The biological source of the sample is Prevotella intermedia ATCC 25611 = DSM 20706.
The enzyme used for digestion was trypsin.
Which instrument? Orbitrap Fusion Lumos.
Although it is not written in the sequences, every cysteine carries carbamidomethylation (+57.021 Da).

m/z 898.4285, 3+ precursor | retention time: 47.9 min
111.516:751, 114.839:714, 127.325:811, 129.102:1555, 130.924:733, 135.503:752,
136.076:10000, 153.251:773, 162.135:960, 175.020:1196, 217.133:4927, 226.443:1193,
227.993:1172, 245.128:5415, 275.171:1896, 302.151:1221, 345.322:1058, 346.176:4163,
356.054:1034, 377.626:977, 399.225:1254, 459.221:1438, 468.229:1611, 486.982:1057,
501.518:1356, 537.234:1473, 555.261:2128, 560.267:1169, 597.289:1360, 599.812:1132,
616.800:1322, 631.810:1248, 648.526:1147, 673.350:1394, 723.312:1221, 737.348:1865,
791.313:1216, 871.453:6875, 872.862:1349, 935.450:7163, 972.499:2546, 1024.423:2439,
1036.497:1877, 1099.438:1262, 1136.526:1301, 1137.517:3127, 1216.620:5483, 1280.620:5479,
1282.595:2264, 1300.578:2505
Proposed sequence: ASDGKTN(deam)YEGLYIPFTPTSIM(ox)DGAK (leaning, 80%)
Explained peaks:
275.171  y3
537.234  y5
737.348  y7
935.450  y9
468.229  y9^2+
1036.497  y10
1280.620  y12
459.221  b5
560.267  b6
1024.423  b10
1137.517  b11
1300.578  b12
129.102  y1-H2O
673.350  y7-CH4SO
871.453  y9-CH4SO
972.499  y10-CH4SO
1216.620  y12-CH4SO
631.810  y12-H2O^2+
346.176  internal PFT
399.225  internal PTSI
136.076  imm(Y)